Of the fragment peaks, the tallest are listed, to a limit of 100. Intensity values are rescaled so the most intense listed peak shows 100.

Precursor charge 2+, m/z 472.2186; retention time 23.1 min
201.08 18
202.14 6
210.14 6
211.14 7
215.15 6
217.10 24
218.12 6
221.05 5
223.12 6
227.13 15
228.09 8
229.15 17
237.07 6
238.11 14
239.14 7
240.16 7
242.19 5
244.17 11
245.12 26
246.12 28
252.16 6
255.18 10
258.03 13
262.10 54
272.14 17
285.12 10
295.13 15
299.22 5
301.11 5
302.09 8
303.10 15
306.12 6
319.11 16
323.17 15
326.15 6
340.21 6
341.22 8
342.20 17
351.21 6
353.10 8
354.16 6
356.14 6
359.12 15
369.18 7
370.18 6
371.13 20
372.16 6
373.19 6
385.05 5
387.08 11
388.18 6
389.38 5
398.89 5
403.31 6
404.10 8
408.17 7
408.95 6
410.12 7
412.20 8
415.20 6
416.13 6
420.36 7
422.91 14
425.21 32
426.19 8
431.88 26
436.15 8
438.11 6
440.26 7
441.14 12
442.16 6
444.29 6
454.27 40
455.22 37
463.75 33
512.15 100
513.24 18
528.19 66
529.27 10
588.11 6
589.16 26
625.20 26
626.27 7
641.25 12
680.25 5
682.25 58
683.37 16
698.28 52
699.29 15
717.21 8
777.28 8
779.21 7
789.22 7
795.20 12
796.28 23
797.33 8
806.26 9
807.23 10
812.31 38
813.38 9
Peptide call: M(ox)NGLSYSR [0.99]
Chemical formula: C38H62N12O14S; Share of listed intensity explained: 30%; Cleavages seen: 5 of 7; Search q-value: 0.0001; Source protein: Large ribosomal subunit protein bL20 (rplT, P55873); Organism: Bacillus subtilis; Precursor neutral mass: 942.423 Da
Assigned peaks: y4 at 512.15, y6 at 682.25, y2 or b2 at 262.10, y3 at 425.21, y5 at 625.20, b2-NH3 or y2-NH3 at 245.12, y7 at 796.28, y4 isotope at 513.24, b3 at 319.11, y6 isotope at 683.37, y2-H2O or b2-H2O at 244.17, y3 isotope at 426.19, b3-NH3 at 302.09, y7 isotope at 797.33, y5 isotope at 626.27, b4-NH3 at 415.20, b3-H2O at 301.11

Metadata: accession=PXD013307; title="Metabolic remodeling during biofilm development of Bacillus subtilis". This one is from Bacillus subtilis subsp. subtilis NCIB 3610 = ATCC 6051 = DSM 10. The proteins underwent trypsin digestion. Fragmentation was done with HCD. Fragment masses are of low resolution, good to about 0.5 m/z.